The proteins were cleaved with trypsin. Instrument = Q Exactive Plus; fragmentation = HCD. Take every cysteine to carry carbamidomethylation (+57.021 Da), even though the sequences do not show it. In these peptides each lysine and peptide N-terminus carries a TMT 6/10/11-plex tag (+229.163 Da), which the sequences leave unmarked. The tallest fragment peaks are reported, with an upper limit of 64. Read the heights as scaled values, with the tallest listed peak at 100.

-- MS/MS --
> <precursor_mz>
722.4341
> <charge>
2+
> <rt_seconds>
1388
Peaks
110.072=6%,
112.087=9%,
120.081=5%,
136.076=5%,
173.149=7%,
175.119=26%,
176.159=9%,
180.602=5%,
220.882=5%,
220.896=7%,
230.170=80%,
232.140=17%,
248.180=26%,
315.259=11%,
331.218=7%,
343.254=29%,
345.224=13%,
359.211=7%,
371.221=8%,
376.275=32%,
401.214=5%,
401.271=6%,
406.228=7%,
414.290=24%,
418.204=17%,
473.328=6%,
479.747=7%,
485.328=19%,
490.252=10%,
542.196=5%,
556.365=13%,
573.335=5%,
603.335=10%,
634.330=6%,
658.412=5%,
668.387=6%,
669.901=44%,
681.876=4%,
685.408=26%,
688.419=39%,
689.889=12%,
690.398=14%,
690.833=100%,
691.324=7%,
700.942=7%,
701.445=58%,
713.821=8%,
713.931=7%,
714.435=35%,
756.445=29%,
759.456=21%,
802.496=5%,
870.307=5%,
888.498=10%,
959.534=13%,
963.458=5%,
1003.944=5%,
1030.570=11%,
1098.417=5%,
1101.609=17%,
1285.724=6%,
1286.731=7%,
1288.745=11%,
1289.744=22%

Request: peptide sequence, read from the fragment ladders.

The 2+ precursor ion, m/z 722.4341, has neutral mass 1442.854 Da.

y ladder, starting at 19.018 for water plus a proton, read from the C-terminus:
y1 376.275: +357.257 = K(+229.16)
y? 688.419: +312.144 = an unresolved gap
y? 759.456: +71.037 = A
y? 888.498: +129.042 = E
y? 959.534: +71.036 = A
y? 1030.570: +71.036 = A
y? 1101.609: +71.039 = A
Final y -> MH+: 342.25 = L/I with the terminal +229.16

The b-ion series, read from the N-terminus, with a start of 1.007 (one proton):
b1 343.254: +342.247 = L/I with the terminal +229.16
b2 414.290: +71.036 = A
b3 485.328: +71.038 = A
b4 556.365: +71.037 = A
b5 685.408: +129.043 = E
b6 756.445: +71.037 = A

The steps fix LAAAEA<312.144>K, where a mass stands for residues that they leave open. Any L could be I.

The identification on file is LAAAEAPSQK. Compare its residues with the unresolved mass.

The gap of 312.144 is PSQ, calculated 312.143.
Total: 1442.850 Da calculated, 1442.854 Da from the precursor.

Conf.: near certain, 99%
Peak labels:
230.170 → intact tag
315.259 → a1
343.254 → b1
376.275 → y1
414.290 → b2
485.328 → b3
556.365 → b4
685.408 → b5
688.419 → y4
756.445 → b6
759.456 → y5
888.498 → y6
959.534 → y7
1030.570 → y8
1101.609 → y9